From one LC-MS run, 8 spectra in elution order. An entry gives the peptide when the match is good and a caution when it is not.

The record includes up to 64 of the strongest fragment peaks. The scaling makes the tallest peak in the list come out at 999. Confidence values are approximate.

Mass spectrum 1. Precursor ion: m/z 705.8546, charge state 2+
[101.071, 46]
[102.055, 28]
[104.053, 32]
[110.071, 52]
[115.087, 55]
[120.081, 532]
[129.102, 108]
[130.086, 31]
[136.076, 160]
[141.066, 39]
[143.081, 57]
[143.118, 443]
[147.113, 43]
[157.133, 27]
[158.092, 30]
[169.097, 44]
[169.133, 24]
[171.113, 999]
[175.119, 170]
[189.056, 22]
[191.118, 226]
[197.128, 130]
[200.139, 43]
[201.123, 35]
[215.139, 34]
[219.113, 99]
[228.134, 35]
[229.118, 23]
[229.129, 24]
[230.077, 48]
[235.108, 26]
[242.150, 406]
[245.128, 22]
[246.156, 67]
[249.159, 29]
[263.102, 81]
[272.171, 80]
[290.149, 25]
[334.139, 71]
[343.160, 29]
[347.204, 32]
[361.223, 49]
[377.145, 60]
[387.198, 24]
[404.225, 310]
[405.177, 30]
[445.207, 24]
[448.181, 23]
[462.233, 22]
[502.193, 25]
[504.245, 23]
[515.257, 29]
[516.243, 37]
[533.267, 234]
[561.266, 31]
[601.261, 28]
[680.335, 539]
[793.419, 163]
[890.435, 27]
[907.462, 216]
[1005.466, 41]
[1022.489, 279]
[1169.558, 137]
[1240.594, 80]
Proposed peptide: VAAFDNLFEGTAR (confidence 99%)
What each peak is: 171.113: b2, 680.335: y6, 120.081: imm(F), 143.118: a2, 242.150: b3, 404.225: y4, 1022.489: y9, 533.267: y5, 191.118: int AF-28, 907.462: y8, 175.119: y1, 793.419: y7, 1169.558: y10, 219.113: int AF, 263.102: int FD, 1240.594: y11, 334.139: int AFD, 246.156: y2, 377.145: int FDN, 143.081: int AA, 115.087: int AA-28, 230.077: int DN, 200.139: int NL-28, 1005.466: y9-17, 516.243: y5-17, 228.134: int NL, 347.204: y3, 158.092: y1-17, 405.177: int AAFD, 515.257: y5-18, 343.160: int DNL, 601.261: b6-17, 102.055: imm(E), 890.435: y8-17, 235.108: int FD-28, 290.149: int AAF, 229.129: y2-17, 387.198: y4-17, 448.181: int AFDN, 504.245: b5

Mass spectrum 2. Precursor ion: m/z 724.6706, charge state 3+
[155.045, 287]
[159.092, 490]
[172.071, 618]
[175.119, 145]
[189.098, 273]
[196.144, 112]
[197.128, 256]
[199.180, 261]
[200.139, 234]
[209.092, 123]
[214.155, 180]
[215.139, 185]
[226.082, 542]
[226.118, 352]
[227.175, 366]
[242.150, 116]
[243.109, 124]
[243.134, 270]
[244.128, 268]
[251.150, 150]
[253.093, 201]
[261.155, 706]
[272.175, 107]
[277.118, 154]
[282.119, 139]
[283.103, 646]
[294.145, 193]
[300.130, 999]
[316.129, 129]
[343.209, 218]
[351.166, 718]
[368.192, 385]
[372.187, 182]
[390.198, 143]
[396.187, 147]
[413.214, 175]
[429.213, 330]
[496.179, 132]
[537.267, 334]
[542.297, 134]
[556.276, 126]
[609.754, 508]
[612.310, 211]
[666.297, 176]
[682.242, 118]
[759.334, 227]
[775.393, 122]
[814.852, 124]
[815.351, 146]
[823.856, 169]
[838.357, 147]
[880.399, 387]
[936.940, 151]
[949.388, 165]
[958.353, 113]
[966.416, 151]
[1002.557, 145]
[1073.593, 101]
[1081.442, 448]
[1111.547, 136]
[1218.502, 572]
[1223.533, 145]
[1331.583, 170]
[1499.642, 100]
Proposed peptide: GNQILEWLHDQDGEFENK (confidence 99%)
What each peak is: 300.130: b3, 261.155: y2, 283.103: b3-17, 172.071: b2, 1218.502: y10, 609.754: y10(2+), 159.092: imm(W), 1081.442: y9, 880.399: y14(2+), 227.175: int IL, 537.267: y4, 429.213: int LEW, 155.045: b2-17, 243.134: int LE, 244.128: y2-17, 199.180: int IL-28, 759.334: y12(2+), 253.093: int HD, 215.139: int LE-28, 372.187: y3-18, 214.155: int QI-28, 413.214: b4, 1331.583: y11, 823.856: y13(2+), 949.388: y8-17, 277.118: int EF, 966.416: y8, 936.940: y15(2+), 251.150: int LH, 838.357: y7, 396.187: b4-17, 815.351: y13-17(2+), 390.198: y3, 282.119: b3-18, 542.297: int ILEW, 496.179: int HDQD, 316.129: int EW, 243.109: int NQ, 814.852: y13-18(2+), 242.150: int QI, 1499.642: y12-18

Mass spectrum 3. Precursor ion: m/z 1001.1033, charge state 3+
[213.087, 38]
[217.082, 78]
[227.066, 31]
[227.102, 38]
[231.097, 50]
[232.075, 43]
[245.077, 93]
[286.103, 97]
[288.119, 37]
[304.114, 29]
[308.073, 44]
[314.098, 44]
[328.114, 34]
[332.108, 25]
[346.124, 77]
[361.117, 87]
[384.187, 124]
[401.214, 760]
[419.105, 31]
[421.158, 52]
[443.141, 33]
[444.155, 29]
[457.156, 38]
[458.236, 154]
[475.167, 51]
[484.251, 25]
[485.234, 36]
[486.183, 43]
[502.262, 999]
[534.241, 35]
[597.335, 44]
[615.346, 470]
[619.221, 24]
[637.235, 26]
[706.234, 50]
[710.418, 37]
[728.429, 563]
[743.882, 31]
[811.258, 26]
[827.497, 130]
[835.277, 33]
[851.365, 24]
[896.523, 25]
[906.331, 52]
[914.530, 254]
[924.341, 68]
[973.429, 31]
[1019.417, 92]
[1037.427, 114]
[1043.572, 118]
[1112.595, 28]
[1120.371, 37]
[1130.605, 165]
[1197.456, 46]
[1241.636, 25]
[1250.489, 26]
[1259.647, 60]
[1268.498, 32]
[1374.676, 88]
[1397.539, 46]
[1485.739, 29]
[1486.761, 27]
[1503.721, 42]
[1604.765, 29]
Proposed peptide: GETSEC[Carbamidomethyl]M[Oxidation]LLC[Carbamidomethyl]AETEDESESVLLTPER (confidence 99%)
What each peak is: 502.262: y4, 401.214: y3, 728.429: y6, 615.346: y5, 914.530: y8, 1130.605: y10, 827.497: y7, 384.187: y3-17, 1043.572: y9, 1037.427: b9, 286.103: int SES-18, 245.077: int ED, 1019.417: b9-18, 1374.676: y12, 361.117: int C[Carbamidomethyl]AE, 217.082: int SE, 346.124: int TED, 924.341: b8, 1259.647: y11, 421.158: int C[Carbamidomethyl]M[Oxidation]L, 906.331: b8-18, 475.167: int ETED, 231.097: int ET, 1397.539: b12, 1197.456: b10, 597.335: y5-18, 308.073: int C[Carbamidomethyl]M[Oxidation], 314.098: int DES-18, 486.183: b5-18, 232.075: int C[Carbamidomethyl]A, 1503.721: y13, 213.087: int ET-18, 227.102: int PE, 288.119: b3, 710.418: y6-18, 485.234: y4-17, 534.241: int C[Carbamidomethyl]M[Oxidation]LL, 328.114: int TED-18, 1268.498: b11, 227.066: int ED-18, 973.429: b9-64, 304.114: int SES, 1604.765: y14, 1112.595: y10-18, 811.258: b7, 1250.489: b11-18, 484.251: y4-18, 1241.636: y11-18, 332.108: int DES, 896.523: y8-18

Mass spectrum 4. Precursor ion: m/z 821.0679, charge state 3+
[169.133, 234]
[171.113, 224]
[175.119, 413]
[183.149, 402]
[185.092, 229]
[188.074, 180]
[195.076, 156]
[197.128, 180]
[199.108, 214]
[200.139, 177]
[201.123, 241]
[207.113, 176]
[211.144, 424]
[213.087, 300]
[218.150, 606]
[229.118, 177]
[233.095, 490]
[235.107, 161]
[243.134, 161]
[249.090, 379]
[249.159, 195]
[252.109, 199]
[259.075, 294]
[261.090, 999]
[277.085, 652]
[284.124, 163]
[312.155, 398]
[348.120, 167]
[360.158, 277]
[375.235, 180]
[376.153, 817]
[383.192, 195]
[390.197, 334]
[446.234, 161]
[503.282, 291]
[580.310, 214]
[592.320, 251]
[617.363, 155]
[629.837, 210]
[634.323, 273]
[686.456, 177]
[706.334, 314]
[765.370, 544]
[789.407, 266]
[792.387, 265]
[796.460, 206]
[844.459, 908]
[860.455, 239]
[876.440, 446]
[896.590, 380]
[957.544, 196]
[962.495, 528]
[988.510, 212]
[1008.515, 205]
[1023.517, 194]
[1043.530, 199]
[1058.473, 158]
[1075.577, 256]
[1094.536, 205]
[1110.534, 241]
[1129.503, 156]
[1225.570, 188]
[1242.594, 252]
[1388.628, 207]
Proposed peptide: M[Oxidation]EVAGFTMGGADHAIIPIMLGDAK (confidence 85%) or none of these (confidence 15%)
What each peak is: 844.459: y8, 376.153: b3, 277.085: b2, 218.150: y2, 312.155: b3-64, 249.090: a2, 390.197: y4, 213.087: b2-64, 259.075: b2-18, 503.282: y5, 634.323: y6, 201.123: y2-17, 1043.530: y21(2+), 957.544: y9, 383.192: b4-64, 200.139: y2-18

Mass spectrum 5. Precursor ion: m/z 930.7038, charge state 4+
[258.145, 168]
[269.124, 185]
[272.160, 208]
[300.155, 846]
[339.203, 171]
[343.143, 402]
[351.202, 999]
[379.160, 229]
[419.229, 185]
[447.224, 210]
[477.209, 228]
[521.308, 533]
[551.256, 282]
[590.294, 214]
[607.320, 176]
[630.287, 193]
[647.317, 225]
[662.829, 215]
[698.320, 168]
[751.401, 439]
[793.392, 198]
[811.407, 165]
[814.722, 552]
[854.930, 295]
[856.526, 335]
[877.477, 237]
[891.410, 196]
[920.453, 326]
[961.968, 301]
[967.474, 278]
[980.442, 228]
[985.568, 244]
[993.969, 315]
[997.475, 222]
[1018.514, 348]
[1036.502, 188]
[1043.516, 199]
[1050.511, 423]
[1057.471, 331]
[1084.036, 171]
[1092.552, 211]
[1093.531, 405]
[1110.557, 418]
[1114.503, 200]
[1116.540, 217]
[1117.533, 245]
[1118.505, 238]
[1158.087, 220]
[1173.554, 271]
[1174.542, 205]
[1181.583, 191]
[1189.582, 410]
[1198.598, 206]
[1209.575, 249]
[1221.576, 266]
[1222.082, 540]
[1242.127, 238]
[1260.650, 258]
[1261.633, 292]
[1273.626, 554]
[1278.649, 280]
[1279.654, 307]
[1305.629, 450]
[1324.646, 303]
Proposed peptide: GELFGPNGPQLPAPNMLM[Oxidation]MDRIPLM[Oxidation]SETEGLFGK (confidence 80%) or GELFGPNGPQLPAPNMLMM[Oxidation]DRIPLM[Oxidation]SETEGLFGK (confidence 5%)
The site of the modification is ambiguous.
What each peak is, assuming the first: 351.202: y3, 300.155: b3, 1273.626: y23-64(2+), 814.722: y21(3+), 1222.082: y21(2+)+i, 521.308: y5, 1305.629: y23(2+), 751.401: y7, 1050.511: y18(2+), 1110.557: b11, 1189.582: y21-64(2+), 1093.531: b11-17, 343.143: int PNM, 1018.514: y18-64(2+), 920.453: y16(2+), 993.969: y17(2+), 1279.654: b13+i, 1324.646: y12, 961.968: y17-64(2+), 854.930: y15(2+), 1278.649: b13, 967.474: y9, 1221.576: y21(2+), 1260.650: y12-64, 1209.575: y11-18, 980.442: b10-17, 997.475: b10, 662.829: y12(2+), 1092.552: b11-18, 447.224: b4, 272.160: a3, 1114.503: y10, 419.229: a4, 269.124: int GPN, 607.320: int PNGPQL, 339.203: int PQL, 698.320: b7-17

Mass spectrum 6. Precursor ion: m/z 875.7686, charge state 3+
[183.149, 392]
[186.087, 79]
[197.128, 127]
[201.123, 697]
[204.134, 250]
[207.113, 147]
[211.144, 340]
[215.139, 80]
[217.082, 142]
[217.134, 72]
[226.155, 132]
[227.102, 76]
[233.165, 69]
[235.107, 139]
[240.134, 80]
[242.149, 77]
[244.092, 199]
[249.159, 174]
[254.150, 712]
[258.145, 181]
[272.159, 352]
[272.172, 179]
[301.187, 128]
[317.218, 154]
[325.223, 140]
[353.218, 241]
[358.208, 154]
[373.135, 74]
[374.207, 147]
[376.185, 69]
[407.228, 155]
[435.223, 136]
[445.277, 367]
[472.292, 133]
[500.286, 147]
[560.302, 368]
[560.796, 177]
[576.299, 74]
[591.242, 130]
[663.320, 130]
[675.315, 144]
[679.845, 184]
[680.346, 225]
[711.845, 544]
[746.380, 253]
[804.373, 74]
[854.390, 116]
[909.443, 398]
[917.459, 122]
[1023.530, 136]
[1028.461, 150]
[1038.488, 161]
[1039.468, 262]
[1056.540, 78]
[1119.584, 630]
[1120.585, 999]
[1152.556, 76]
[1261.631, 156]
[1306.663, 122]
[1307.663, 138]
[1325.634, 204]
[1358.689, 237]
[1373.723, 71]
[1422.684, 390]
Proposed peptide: ANEEFLPGVVFPPSLFM[Oxidation]ETDLEK (confidence 90%)
What each peak is: 711.845: y12(2+), 1422.684: y12, 1358.689: y12-64, 680.346: y12-64(2+)+i, 1325.634: y11, 679.845: y12-64(2+), 258.145: y2-18, 1261.631: y11-64, 1028.461: y8, 663.320: y11(2+), 591.242: b5, 186.087: b2, 1056.540: b10

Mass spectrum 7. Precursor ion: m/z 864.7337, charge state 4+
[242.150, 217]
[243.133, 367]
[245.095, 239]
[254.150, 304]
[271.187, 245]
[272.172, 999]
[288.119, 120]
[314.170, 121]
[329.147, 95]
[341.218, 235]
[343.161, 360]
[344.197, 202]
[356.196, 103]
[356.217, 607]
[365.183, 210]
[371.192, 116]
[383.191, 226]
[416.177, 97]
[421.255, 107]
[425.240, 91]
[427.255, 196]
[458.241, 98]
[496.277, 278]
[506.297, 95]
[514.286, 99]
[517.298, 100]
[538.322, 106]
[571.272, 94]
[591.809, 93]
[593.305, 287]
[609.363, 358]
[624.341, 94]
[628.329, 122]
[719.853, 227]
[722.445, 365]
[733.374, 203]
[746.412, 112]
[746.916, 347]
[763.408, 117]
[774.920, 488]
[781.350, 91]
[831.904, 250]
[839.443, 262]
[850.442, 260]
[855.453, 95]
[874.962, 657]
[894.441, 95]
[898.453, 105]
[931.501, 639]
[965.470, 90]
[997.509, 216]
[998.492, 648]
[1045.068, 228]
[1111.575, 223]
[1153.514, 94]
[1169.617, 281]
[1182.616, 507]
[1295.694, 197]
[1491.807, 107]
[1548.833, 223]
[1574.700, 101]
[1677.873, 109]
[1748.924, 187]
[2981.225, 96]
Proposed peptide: IIEIASIVTDAQLNILAEGPVIAIHQSEGELAK (confidence 90%)
What each peak is: 874.962: y17(2+), 998.492: y9, 931.501: y18(2+), 356.217: b3, 1182.616: y11, 774.920: y15(2+), 243.133: int IE, 722.445: b7-18, 609.363: b6-18, 254.150: int GPV, 839.443: y16(2+), 341.218: int LNI, 1045.068: y20(2+), 383.191: int EGPV, 1548.833: y15, 1111.575: y10, 242.150: int QL, 733.374: y7, 1295.694: y12, 427.255: int IEIA, 1748.924: y17, 628.329: y6-18, 314.170: int EIA, 288.119: int TDA, 371.192: y10(3+), 746.412: y14(2+), 1677.873: y16, 1491.807: y14, 517.298: y5, 416.177: int TDAQ, 591.809: y11(2+)

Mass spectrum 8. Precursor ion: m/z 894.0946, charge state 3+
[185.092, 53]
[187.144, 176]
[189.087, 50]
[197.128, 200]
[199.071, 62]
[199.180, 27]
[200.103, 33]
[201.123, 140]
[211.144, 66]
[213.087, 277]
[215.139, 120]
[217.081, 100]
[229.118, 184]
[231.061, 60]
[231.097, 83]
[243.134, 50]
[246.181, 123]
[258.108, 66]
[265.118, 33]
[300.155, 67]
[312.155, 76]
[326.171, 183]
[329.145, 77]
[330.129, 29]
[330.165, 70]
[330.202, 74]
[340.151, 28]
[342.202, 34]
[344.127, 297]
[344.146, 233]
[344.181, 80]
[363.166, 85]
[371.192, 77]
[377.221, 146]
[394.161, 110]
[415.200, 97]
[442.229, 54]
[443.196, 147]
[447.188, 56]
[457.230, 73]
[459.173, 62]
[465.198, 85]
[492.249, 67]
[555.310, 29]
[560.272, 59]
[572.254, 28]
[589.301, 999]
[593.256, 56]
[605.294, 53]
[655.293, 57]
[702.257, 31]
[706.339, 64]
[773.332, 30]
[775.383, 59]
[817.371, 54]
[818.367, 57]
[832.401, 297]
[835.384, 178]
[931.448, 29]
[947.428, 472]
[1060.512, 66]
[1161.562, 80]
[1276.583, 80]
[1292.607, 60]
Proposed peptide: ITEYAQELLDDLDTLDGWPDMVK (confidence 99%)
What each peak is: 589.301: y5, 947.428: y8, 832.401: y7, 344.127: int PDM, 213.087: int PD, 344.146: int LDD, 197.128: b2-18, 229.118: int LD, 326.171: b3-18, 835.384: b7, 187.144: a2, 443.196: int PDMV, 377.221: y3, 201.123: int LD-28, 246.181: y2, 215.139: b2, 394.161: int TEY, 217.081: int DT, 363.166: int YAQ, 465.198: int TEYA, 231.097: int TE, 344.181: b3, 1276.583: y11, 1161.562: y10, 371.192: int QEL, 329.145: int AQE, 312.155: int LDT-18, 457.230: int LLDD, 330.165: int LDT, 492.249: y4, 258.108: int QE, 1060.512: y9, 706.339: b6, 199.071: int DT-18, 459.173: int DDLD, 231.061: int DD, 775.383: y6, 560.272: b5-18, 817.371: b7-18, 442.229: int AQEL, 185.092: int PD-28, 243.134: int EL, 189.087: int DT-28, 342.202: int LLD, 200.103: int AQ, 931.448: b8-17

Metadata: Source organism: Aliivibrio salmonicida LFI1238. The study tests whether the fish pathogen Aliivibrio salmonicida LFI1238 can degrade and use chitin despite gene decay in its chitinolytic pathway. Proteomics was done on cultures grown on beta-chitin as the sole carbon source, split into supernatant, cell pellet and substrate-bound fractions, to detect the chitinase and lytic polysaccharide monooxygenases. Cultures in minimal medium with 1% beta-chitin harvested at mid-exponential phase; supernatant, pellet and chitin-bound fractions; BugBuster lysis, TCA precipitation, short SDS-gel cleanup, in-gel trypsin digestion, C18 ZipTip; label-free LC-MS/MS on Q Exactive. Recorded for this sample: strain: LFI1238; medium: minimal medium with 1% beta-chitin as sole carbon source; time: mid-exponential phase. Protease for the digest: trypsin. Fragmentation was carried out by HCD, with Q Exactive as the instrument.